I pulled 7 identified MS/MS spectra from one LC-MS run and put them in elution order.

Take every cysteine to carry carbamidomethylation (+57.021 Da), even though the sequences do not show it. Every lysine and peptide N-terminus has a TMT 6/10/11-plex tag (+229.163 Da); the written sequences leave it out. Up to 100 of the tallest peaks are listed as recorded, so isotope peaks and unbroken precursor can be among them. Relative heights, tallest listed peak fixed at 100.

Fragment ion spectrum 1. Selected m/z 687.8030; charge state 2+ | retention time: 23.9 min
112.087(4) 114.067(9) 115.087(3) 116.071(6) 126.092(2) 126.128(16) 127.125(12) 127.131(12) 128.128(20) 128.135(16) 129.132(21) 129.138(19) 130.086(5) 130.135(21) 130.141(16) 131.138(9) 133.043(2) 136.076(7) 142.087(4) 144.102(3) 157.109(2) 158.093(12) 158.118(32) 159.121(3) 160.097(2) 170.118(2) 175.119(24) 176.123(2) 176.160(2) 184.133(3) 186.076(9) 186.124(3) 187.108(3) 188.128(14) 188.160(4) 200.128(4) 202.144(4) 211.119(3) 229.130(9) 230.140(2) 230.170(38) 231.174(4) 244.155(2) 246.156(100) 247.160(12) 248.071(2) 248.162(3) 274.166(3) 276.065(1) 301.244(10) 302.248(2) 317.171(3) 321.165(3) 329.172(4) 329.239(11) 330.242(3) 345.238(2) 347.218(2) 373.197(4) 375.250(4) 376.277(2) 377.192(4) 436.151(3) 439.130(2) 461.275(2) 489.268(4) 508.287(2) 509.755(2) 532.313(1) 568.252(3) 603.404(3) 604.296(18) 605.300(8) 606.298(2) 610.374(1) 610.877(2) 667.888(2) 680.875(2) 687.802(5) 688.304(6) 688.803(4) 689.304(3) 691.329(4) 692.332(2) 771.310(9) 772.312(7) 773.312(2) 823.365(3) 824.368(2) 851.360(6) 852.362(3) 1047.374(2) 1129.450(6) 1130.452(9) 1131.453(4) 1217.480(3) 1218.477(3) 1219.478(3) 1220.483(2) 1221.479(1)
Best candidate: VCDSCYDAR
Estimated confidence: confident
Next best: nothing close
Molecular formula: C52[13C]4H88N15[15N]O20S2 | Intensity explained: 72% | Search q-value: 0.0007 | Stretches of unproven order: Y6-D7
What each peak is:
mz,ion
175.119,y1 +R
246.156,y2 +A
771.310,y6
329.239,b1 +V
489.268,b2 +C
604.296,b3 +D
691.329,b4 +S
851.360,b5 +C
1129.450,b7 +YD
157.109,y1-18
158.093,y1-17
229.130,y2-17
301.244,a1
461.275,a2
823.365,a5
687.802,precursor^2
248.071,int SC
276.065,int CD
439.130,int CYD
112.087,imm(R-17)
133.043,imm(C(cam))
136.076,imm(Y)
230.170,cleaved tag
126.128,reporter
127.125,reporter
127.131,reporter
128.128,reporter
128.135,reporter
129.132,reporter
129.138,reporter
130.135,reporter
130.141,reporter
131.138,reporter
176.123,y1 M+1
231.174,cleaved tag M+1
247.160,y2 M+1
248.162,y2 M+2
302.248,a1 M+1
330.242,b1 M+1
605.300,b3 M+1
606.298,b3 M+2
688.304,precursor^2 M+1
688.803,precursor^2 M+2
689.304,precursor^2 M+3
692.332,b4 M+1
772.312,y6 M+1
773.312,y6 M+2
824.368,a5 M+1
852.362,b5 M+1

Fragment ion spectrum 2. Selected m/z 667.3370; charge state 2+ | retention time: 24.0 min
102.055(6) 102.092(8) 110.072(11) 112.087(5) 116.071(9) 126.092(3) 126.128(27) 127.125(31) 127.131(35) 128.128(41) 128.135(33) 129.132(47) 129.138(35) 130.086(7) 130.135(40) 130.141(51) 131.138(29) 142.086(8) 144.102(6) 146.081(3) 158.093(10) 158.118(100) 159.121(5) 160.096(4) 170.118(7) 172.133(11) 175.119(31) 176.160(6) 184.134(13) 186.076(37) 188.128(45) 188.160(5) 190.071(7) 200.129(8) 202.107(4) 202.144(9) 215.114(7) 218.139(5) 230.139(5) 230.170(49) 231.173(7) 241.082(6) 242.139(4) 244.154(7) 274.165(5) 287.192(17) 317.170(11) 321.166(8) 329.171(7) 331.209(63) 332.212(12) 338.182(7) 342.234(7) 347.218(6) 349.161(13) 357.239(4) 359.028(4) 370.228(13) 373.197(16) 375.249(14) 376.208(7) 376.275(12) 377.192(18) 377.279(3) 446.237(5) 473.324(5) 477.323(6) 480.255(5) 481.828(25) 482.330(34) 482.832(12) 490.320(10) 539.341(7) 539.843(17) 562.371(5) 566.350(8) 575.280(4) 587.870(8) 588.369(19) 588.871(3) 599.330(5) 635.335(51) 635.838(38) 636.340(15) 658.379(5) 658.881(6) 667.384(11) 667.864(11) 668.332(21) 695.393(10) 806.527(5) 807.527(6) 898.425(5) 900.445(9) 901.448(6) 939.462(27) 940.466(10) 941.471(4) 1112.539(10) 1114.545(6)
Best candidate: GM(+15.99)PVEEDVGR
Estimated confidence: probable
Next best: nothing close
Molecular formula: C52[13C]4H93N14[15N]O20S | Intensity explained: 51% | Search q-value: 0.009 | Protein match: Sodium-coupled neutral amino acid transporter 7 (Slc38a7, Q8BWH0) | Stretches of unproven order: P3-E5, V8-G9
What each peak is:
mz,ion
175.119,y1 +R
331.209,y3 +VG
446.237,y4 +D
575.280,y5 +E
900.445,y8 +PVE
287.192,b1 +G
158.093,y1-17
215.114,y2-17
370.228,b2-64
566.350,b4-64
695.393,b5-64
939.462,b7-64
635.335,precursor-64^2
102.055,imm(E)
112.087,imm(R-17)
230.170,cleaved tag
126.128,reporter
127.125,reporter
127.131,reporter
128.128,reporter
128.135,reporter
129.132,reporter
129.138,reporter
130.135,reporter
130.141,reporter
131.138,reporter
231.173,cleaved tag M+1
332.212,y3 M+1
635.838,precursor-64^2 M+1
636.340,precursor-64^2 M+2
901.448,y8 M+1
940.466,b7-64 M+1
941.471,b7-64 M+2

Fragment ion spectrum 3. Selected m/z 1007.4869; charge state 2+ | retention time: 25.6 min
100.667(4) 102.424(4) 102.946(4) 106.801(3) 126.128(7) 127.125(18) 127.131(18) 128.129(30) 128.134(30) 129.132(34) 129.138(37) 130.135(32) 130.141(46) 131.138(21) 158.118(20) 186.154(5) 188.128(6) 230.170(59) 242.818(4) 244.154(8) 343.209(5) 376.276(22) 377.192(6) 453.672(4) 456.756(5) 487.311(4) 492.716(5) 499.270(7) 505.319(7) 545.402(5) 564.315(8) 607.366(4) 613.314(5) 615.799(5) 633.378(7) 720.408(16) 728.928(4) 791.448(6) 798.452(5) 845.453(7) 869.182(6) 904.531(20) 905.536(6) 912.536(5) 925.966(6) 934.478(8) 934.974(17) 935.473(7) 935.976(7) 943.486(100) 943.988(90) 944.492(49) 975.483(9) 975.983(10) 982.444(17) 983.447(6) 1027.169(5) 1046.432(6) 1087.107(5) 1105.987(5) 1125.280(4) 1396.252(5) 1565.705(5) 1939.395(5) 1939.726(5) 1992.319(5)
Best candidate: GM(+15.99)ENGNM(+15.99)DLASQEK
Estimated confidence: probable
Next best: nothing close
Molecular formula: C75[13C]8H138N20[15N]2O31S2 | Intensity explained: 48% | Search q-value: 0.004 | Protein match: Oxysterol-binding protein-related protein 2 (Osbpl2, Q8BX94) | Stretches of unproven order: G1-D8
What each peak is:
mz,ion
376.276,y1 +K
505.319,y2 +E
633.378,y3 +Q
720.408,y4 +S
791.448,y5 +A
904.531,y6 +L
487.311,y2-18
499.270,b3-64
613.314,b4-64
975.483,precursor-64^2
230.170,cleaved tag
126.128,reporter
127.125,reporter
127.131,reporter
128.129,reporter
128.134,reporter
129.132,reporter
129.138,reporter
130.135,reporter
130.141,reporter
131.138,reporter
905.536,y6 M+1
975.983,precursor-64^2 M+1

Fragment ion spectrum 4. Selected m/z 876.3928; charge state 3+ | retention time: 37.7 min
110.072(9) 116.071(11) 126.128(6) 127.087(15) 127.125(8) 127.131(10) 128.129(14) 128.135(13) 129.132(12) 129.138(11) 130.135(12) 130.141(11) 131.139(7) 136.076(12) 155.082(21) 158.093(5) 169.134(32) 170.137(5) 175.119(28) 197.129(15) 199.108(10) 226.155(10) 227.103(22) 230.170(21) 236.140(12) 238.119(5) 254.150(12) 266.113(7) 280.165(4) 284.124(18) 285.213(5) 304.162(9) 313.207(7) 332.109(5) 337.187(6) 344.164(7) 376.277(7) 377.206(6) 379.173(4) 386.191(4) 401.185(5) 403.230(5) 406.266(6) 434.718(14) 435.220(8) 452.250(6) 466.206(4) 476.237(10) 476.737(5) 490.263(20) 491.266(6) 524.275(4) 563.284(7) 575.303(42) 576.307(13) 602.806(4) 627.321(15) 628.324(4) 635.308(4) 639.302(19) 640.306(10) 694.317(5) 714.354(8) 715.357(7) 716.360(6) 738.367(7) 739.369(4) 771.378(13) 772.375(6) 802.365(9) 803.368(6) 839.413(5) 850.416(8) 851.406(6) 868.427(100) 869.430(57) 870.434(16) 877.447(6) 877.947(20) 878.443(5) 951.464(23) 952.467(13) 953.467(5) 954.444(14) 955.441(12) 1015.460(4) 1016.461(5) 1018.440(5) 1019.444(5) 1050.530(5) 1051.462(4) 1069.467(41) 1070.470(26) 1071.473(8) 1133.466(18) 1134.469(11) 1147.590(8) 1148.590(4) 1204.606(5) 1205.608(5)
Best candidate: M(+15.99)FDYTDDPEGPVM(+15.99)PGSHSVER
Estimated confidence: confident
Next best: nothing close
Molecular formula: C109[13C]4H168N27[15N]O40S2 | Intensity explained: 87% | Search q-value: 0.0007 | Protein match: Nuclear cap-binding protein subunit 1 (Ncbp1, Q3UYV9) | Stretches of unproven order: T5-D6, P8-V12
What each peak is:
mz,ion
175.119,y1 +R
304.162,y2 +E
403.230,y3 +V
490.263,y4 +S
627.321,y5 +H
714.354,y6 +S
771.378,y7 +G
386.191,y7^2
868.427,y8 +P
434.718,y8^2
1015.460,y9 +M(+15.99)
377.206,b1 +M(+15.99)
524.275,b2 +F
639.302,b3 +D
802.365,b4 +Y
1018.440,b6 +TD
1133.466,b7 +D
158.093,y1-17
850.416,y8-18
851.406,y8-17
951.464,y9-64
1050.530,y10-64
1147.590,y11-64
1204.606,y12-64
575.303,b3-64
738.367,b4-64
839.413,b5-64
954.444,b6-64
1069.467,b7-64
127.087,int GP-28
155.082,int GP
169.134,int PV-28
197.129,int PV
199.108,int PE-28
227.103,int PE
254.150,int GPV
266.113,int PEG-18
284.124,int PEG
332.109,int TDD
344.164,int PVM(+15.99)
379.173,int PGSH
401.185,int GPVM(+15.99)
466.206,int PGSHS
110.072,imm(H)
136.076,imm(Y)
230.170,cleaved tag
126.128,reporter
127.125,reporter
127.131,reporter
128.129,reporter
128.135,reporter
129.132,reporter
129.138,reporter
130.135,reporter
130.141,reporter
131.139,reporter
170.137,int PV-28 M+1
435.220,y8^2 M+1
491.266,y4 M+1
576.307,b3-64 M+1
628.324,y5 M+1
640.306,b3 M+1
715.357,y6 M+1
716.360,y6 M+2
739.369,b4-64 M+1
772.375,y7 M+1
803.368,b4 M+1
869.430,y8 M+1
870.434,y8 M+2
952.467,y9-64 M+1
953.467,y9-64 M+2
955.441,b6-64 M+1
1016.461,y9 M+1
1019.444,b6 M+1
1070.470,b7-64 M+1
1071.473,b7-64 M+2
1134.469,b7 M+1
1148.590,y11-64 M+1
1205.608,y12-64 M+1

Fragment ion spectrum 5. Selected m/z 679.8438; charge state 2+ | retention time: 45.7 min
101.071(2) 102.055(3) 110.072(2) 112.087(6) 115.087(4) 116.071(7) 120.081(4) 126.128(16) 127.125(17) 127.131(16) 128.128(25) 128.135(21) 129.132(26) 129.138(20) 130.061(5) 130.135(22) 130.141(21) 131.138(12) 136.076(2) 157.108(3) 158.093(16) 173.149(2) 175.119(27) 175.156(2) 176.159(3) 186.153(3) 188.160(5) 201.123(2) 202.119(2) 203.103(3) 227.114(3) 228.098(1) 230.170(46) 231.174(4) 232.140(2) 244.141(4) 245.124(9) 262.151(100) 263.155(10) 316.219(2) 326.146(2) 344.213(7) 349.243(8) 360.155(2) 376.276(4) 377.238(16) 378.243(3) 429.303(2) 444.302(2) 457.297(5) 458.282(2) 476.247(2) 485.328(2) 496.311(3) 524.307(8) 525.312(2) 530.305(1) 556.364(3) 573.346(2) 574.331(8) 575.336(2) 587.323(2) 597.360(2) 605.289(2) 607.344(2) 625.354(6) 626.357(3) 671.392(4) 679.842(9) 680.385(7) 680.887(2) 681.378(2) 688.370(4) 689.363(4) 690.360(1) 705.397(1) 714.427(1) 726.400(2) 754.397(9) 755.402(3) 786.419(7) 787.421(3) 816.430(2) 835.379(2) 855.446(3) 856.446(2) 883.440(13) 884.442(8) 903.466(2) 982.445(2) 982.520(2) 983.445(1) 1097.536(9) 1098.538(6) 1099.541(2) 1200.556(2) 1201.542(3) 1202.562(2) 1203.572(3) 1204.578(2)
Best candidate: FFTEEVDSR
Estimated confidence: confident
Next best: nothing close
Molecular formula: C58[13C]4H92N13[15N]O20 | Intensity explained: 79% | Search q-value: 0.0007 | Protein match: Complex I assembly factor ACAD9, mitochondrial (Acad9, Q8JZN5) | Stretches of unproven order: V6-D7
What each peak is:
mz,ion
175.119,y1 +R
262.151,y2 +S
476.247,y4 +VD
605.289,y5 +E
835.379,y7 +TE
982.445,y8 +F
377.238,b1 +F
524.307,b2 +F
625.354,b3 +T
754.397,b4 +E
883.440,b5 +E
1097.536,b7 +VD
157.108,y1-18
158.093,y1-17
244.141,y2-18
245.124,y2-17
360.155,y3-17
607.344,b3-18
349.243,a1
496.311,a2
597.360,a3
726.400,a4
855.446,a5
679.842,precursor^2
102.055,imm(E)
112.087,imm(R-17)
120.081,imm(F)
230.170,cleaved tag
126.128,reporter
127.125,reporter
127.131,reporter
128.128,reporter
128.135,reporter
129.132,reporter
129.138,reporter
130.135,reporter
130.141,reporter
131.138,reporter
231.174,cleaved tag M+1
263.155,y2 M+1
378.243,b1 M+1
525.312,b2 M+1
626.357,b3 M+1
755.402,b4 M+1
856.446,a5 M+1
884.442,b5 M+1
983.445,y8 M+1
1098.538,b7 M+1
1099.541,b7 M+2

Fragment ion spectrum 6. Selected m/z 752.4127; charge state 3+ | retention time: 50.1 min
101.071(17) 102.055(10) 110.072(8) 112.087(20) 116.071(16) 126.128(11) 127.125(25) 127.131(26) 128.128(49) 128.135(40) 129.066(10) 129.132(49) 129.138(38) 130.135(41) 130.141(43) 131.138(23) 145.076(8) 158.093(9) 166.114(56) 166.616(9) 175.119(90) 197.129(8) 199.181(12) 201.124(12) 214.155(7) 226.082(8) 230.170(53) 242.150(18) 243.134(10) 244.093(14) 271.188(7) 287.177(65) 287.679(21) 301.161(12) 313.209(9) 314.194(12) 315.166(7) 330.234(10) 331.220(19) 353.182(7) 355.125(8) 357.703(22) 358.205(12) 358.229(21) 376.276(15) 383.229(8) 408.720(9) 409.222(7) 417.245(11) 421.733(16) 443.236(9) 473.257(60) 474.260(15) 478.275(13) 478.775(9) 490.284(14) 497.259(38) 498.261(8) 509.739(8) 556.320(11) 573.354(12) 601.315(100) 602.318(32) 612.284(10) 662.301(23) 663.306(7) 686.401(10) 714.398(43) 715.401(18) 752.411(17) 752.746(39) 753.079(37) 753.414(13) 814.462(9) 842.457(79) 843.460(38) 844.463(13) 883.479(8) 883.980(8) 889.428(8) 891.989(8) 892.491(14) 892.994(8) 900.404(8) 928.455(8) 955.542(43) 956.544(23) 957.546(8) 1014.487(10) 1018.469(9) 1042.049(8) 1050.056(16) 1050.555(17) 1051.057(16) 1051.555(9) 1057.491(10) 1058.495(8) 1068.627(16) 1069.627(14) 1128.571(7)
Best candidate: QDQLQLLIEEQDLERR
Estimated confidence: confident
Next best: nothing close
Molecular formula: C93[13C]4H164N27[15N]O33 | Intensity explained: 77% | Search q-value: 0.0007 | Protein match: EH domain-binding protein 1-like protein 1 (Ehbp1l1, Q99MS7) | Stretches of unproven order: I8-E10, Q11-D12, L13-E14
What each peak is:
mz,ion
175.119,y1 +R
331.220,y2 +R
166.114,y2^2
287.177,y4^2 +LE
408.720,y6^2 +QD
891.989,y14^2
358.229,b1 +Q
473.257,b2 +D
601.315,b3 +Q
714.398,b4 +L
842.457,b5 +Q
955.542,b6 +L
1068.627,b7 +L
158.093,y1-17
313.209,y2-18
314.194,y2-17
443.236,y3-17
556.320,y4-17
928.455,y7-17
1057.491,y8-17
883.479,y14-17^2
330.234,a1
686.401,a4
814.462,a5
752.411,precursor^3
214.155,int QL-28
242.150,int QL
243.134,int IE
244.093,int DQ
101.071,imm(Q)
102.055,imm(E)
112.087,imm(R-17)
230.170,cleaved tag
126.128,reporter
127.125,reporter
127.131,reporter
128.128,reporter
128.135,reporter
129.132,reporter
129.138,reporter
130.135,reporter
130.141,reporter
131.138,reporter
166.616,y2^2 M+1
287.679,y4^2 M+1
409.222,y6^2 M+1
474.260,b2 M+1
602.318,b3 M+1
715.401,b4 M+1
752.746,precursor^3 M+1
753.079,precursor^3 M+2
753.414,precursor^3 M+3
843.460,b5 M+1
844.463,b5 M+2
883.980,y14-17^2 M+1
892.491,y14^2 M+1
892.994,y14^2 M+2
956.544,b6 M+1
957.546,b6 M+2
1058.495,y8-17 M+1
1069.627,b7 M+1

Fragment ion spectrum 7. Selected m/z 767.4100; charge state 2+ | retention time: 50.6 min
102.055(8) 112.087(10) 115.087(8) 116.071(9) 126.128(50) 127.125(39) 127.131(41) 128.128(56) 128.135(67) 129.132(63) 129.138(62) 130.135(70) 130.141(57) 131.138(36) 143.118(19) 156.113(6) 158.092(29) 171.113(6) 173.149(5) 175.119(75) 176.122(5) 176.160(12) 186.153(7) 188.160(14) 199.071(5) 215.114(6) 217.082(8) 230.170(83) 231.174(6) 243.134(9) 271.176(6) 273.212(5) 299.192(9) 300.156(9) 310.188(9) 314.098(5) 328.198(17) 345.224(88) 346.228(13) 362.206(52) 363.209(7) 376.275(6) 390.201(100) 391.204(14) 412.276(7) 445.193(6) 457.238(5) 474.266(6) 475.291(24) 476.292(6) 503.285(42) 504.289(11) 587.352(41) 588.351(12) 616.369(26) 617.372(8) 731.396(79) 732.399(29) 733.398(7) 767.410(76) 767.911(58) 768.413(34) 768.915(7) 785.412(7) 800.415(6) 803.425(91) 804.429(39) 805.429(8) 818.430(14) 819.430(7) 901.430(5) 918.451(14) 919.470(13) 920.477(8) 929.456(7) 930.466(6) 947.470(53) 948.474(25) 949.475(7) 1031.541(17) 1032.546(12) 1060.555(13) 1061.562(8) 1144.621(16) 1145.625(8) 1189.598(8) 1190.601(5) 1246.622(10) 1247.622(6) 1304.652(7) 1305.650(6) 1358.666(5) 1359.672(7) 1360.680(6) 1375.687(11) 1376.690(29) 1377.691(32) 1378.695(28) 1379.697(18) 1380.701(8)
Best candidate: CILDSELEGIR
Estimated confidence: confident
Next best: nothing close
Molecular formula: C62[13C]4H113N16[15N]O22S | Intensity explained: 88% | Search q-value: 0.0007 | Protein match: 2-amino-3-ketobutyrate coenzyme A ligase, mitochondrial (Gcat, O88986) | Stretches of unproven order: none
What each peak is:
mz,ion
175.119,y1 +R
345.224,y3 +GI
474.266,y4 +E
587.352,y5 +L
803.425,y7 +SE
918.451,y8 +D
1031.541,y9 +L
1144.621,y10 +I
390.201,b1 +C
503.285,b2 +I
616.369,b3 +L
731.396,b4 +D
818.430,b5 +S
947.470,b6 +E
1060.555,b7 +L
1189.598,b8 +E
1246.622,b9 +G
158.092,y1-17
271.176,y2-17
328.198,y3-17
457.238,y4-17
785.412,y7-18
901.430,y8-17
800.415,b5-18
929.456,b6-18
362.206,a1
475.291,a2
919.470,a6
767.410,precursor^2
143.118,int GI-28
171.113,int GI
199.071,int SE-18
217.082,int SE
243.134,int EL
300.156,int LEG
445.193,int LDSE
102.055,imm(E)
112.087,imm(R-17)
230.170,cleaved tag
126.128,reporter
127.125,reporter
127.131,reporter
128.128,reporter
128.135,reporter
129.132,reporter
129.138,reporter
130.135,reporter
130.141,reporter
131.138,reporter
176.122,y1 M+1
231.174,cleaved tag M+1
346.228,y3 M+1
363.209,a1 M+1
391.204,b1 M+1
476.292,a2 M+1
504.289,b2 M+1
588.351,y5 M+1
617.372,b3 M+1
732.399,b4 M+1
733.398,b4 M+2
767.911,precursor^2 M+1
768.413,precursor^2 M+2
768.915,precursor^2 M+3
804.429,y7 M+1
805.429,y7 M+2
819.430,b5 M+1
920.477,a6 M+1
930.466,b6-18 M+1
948.474,b6 M+1
949.475,b6 M+2
1032.546,y9 M+1
1061.562,b7 M+1
1145.625,y10 M+1
1190.601,b8 M+1
1247.622,b9 M+1

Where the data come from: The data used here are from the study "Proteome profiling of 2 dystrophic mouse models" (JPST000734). The sample material stems from Mus musculus. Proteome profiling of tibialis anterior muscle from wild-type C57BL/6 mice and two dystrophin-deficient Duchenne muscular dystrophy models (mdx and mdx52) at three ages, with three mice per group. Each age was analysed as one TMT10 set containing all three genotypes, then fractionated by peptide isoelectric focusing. Experimental condition: strain: C57BL/6 background; material: tibialis anterior muscle; health: mixed: healthy and Duchenne muscular dystrophy models; time: 16 weeks of age; multiplexed genotypes: wild type, mdx, mdx52 (3 mice each); fraction: IEF fraction 25. Digested with trypsin. Precursors were fragmented using HCD; instrument: Q Exactive.